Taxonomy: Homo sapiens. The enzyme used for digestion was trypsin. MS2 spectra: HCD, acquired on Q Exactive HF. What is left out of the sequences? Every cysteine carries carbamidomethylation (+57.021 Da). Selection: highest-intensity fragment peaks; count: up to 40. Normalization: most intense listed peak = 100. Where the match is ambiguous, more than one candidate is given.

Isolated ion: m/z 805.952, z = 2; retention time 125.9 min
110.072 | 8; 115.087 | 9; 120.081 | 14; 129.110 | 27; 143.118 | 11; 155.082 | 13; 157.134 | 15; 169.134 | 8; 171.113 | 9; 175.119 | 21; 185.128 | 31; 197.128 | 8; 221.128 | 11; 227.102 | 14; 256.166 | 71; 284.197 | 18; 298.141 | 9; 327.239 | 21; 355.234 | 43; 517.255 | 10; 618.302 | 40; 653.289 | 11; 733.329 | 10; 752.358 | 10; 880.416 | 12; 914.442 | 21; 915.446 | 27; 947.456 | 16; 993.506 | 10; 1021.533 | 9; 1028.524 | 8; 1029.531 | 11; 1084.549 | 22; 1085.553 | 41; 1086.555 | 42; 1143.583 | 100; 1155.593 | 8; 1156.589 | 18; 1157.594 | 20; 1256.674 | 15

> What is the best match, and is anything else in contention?
AIAVLPVTLDTPMNR
Estimated probability: 99%

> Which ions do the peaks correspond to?
1143.583 = y10, 256.166 = b3, 355.234 = b4, 618.302 = y5, 185.128 = b2, 175.119 = y1, 327.239 = a4, 284.197 = internal IAV, 947.456 = y8, 1256.674 = y11, 157.134 = a2, 143.118 = internal AV-CO, 733.329 = y6, 517.255 = y4, 171.113 = internal AV, 1028.524 = y9-H2O, 169.134 = internal PV-CO, 197.128 = internal PV